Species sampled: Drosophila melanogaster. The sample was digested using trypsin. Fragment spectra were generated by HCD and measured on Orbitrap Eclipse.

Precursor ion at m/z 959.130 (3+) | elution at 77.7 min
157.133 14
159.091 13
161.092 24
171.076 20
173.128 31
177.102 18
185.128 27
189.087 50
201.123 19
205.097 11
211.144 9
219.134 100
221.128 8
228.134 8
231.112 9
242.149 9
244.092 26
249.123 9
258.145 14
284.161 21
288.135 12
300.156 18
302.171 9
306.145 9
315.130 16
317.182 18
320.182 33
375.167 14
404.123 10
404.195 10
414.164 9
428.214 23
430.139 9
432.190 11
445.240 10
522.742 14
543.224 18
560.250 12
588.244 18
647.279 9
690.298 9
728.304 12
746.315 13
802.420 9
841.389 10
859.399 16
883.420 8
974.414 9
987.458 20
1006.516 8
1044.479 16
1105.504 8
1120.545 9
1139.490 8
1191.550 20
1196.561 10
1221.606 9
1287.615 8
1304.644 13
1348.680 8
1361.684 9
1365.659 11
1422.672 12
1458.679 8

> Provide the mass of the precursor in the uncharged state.
2874.368 Da. Working: subtract the proton mass 1.00728 from the m/z, then multiply by 3.

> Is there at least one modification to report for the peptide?
Affirmative: carbamidomethylation on C5.

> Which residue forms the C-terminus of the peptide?
That is leucine or isoleucine (L/I).

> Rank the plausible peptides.
LADQC[+57.0215]TGLQGFLIFHSFGGGTGSGFTSL
Estimated confidence: high, 99%

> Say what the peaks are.
157.13 -> a(2)+, 161.09 -> int(TS-CO), 171.08 -> int(TS-H2O), 177.10 -> int(GF-CO), 185.13 -> b(2)+, 189.09 -> int(TS), 201.12 -> y(2)-H2O+, 205.10 -> int(GF), 219.13 -> y(2)+, 221.13 -> int(FT-CO), 231.11 -> int(FT-H2O), 242.15 -> int(LQ), 244.09 -> int(DQ), 249.12 -> int(FT), 288.14 -> int(GFT-H2O), 300.16 -> b(3)+, 302.17 -> y(3)-H2O+, 306.15 -> int(GFT), 315.13 -> int(ADQ), 320.18 -> y(3)+, 404.12 -> int(DQC[+57.0215]), 428.21 -> b(4)+, 432.19 -> int(C[+57.0215]TGL), 560.25 -> a(5)+, 588.24 -> b(5)+, 728.30 -> b(7)-H2O+, 746.32 -> b(7)+, 841.39 -> b(8)-H2O+, 859.40 -> b(8)+, 883.42 -> y(10)+, 987.46 -> b(9)+, 1044.48 -> b(10)+, 1191.55 -> b(11)+, 1196.56 -> b(24)-NH3++, 1287.62 -> b(12)-NH3+, 1304.64 -> b(12)+, 1458.68 -> y(15)+

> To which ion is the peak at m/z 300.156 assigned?
Ion b(3)+ is the peak at m/z 300.156: the first 3 residues (LAD), charge 1+.

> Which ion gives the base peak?
The ion y(2)+ accounts for m/z 219.134: the last 2 residues (SL), charge 1+.